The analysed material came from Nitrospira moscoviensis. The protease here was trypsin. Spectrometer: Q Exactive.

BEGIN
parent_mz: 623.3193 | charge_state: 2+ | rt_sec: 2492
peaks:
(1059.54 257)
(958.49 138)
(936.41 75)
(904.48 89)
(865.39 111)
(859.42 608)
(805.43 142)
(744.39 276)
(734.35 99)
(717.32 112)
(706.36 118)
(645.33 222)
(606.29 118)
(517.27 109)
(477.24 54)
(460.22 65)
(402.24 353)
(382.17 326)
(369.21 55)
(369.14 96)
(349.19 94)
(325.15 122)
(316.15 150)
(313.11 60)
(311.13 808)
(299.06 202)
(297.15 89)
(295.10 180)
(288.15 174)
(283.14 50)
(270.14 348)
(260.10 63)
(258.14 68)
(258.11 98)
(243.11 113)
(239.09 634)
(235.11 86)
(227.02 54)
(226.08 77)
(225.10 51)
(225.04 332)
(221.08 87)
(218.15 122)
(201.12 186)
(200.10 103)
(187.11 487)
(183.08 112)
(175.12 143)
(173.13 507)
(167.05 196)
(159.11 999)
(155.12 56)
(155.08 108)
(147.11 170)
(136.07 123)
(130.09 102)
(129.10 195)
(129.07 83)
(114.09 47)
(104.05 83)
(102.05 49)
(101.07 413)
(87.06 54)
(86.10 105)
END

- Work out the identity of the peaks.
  {"175.12": "y1", "402.24": "y4", "517.27": "y5", "645.33": "y6", "744.39": "y7", "859.42": "y8", "958.49": "y9", "1059.54": "y10", "187.11": "b2", "288.15": "b3", "270.14": "b3-H2O", "369.21": "b4-H2O", "159.11": "a2", "316.15": "int TVD", "86.10": "immonium L/I", "101.07": "immonium Q"}

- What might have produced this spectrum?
  * SVTVDVQDGGLR (confidence 0.99)

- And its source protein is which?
  DNA mismatch repair protein MutL (mutL, A0A0K2GGW3), residues 47 to 58.

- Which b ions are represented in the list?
  b2 and b3.

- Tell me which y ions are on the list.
  y1, y4, y5, y6, y7, y8, y9 and y10.

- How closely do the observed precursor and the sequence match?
  The calculated m/z is 623.3253, so the error is -9.7 ppm.